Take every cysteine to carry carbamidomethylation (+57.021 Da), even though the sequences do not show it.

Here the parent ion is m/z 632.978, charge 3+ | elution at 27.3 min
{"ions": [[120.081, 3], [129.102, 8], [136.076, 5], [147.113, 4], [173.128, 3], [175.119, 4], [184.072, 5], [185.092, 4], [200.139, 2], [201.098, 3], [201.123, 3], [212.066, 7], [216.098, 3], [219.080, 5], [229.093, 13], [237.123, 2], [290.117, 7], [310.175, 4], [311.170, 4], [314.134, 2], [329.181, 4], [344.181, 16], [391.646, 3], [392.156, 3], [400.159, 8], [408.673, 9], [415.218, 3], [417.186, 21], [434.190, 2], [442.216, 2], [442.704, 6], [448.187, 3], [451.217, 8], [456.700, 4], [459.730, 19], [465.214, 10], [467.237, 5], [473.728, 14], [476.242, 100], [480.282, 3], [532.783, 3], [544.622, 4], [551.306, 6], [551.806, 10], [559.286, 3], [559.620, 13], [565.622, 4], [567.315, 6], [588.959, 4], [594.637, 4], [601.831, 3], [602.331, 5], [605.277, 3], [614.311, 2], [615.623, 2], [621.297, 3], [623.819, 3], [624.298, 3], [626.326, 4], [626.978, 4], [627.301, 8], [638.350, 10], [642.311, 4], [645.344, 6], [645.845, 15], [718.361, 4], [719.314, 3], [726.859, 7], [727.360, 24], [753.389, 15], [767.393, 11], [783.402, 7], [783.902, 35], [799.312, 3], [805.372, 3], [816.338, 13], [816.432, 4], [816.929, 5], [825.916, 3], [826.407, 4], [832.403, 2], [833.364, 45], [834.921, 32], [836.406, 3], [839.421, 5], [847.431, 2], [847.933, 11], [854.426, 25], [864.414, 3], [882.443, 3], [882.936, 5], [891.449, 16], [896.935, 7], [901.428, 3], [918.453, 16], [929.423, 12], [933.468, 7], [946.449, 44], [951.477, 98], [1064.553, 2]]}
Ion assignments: 147.113 y1 +K, 310.175 y2 +Y, 480.282 y4 +GL, 567.315 y5 +S, 638.350 y6 +A, 767.393 y7 +E, 854.426 y8 +S, 951.477 y9 +P, 476.242 y9^2, 1064.553 y10 +I, 532.783 y10^2, 753.389 y14^2, 834.921 y15^2 +Y, 229.093 b2 +NN, 392.156 b3 +Y, 833.364 b7, 417.186 b7^2, 946.449 b8 +I, 473.728 b8^2, 129.102 y1-H2O, 836.406 y8-H2O, 933.468 y9-H2O, 467.237 y9-H2O^2, 825.916 y15-H2O^2, 826.407 y15-NH3^2, 882.936 y16-H2O^2, 212.066 b2-NH3, 816.338 b7-NH3, 408.673 b7-NH3^2, 929.423 b8-NH3, 465.214 b8-NH3^2, 201.098 a2, 805.372 a7, 918.453 a8, 626.978 p-H2O^3, 627.301 p-NH3^3, 185.092 internal-PS, 216.098 internal-ASG, 314.134 internal-PSE, 329.181 internal-ASGL, 442.216 internal-NRGN, 136.076 immonium Y
Candidate sequences: {"NNYNRGNIPSEASGLYK": "99%"}
PTMs: none | Calculated mass: 1895.9126 Da | Measured neutral mass: 1895.912 Da | Residues the ladder does not order: N4-N7, G14-L15

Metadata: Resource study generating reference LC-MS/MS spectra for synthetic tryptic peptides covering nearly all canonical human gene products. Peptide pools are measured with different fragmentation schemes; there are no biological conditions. The sample: run type: standard. Acquired with HCD fragmentation. These are synthetic peptides, not a digest.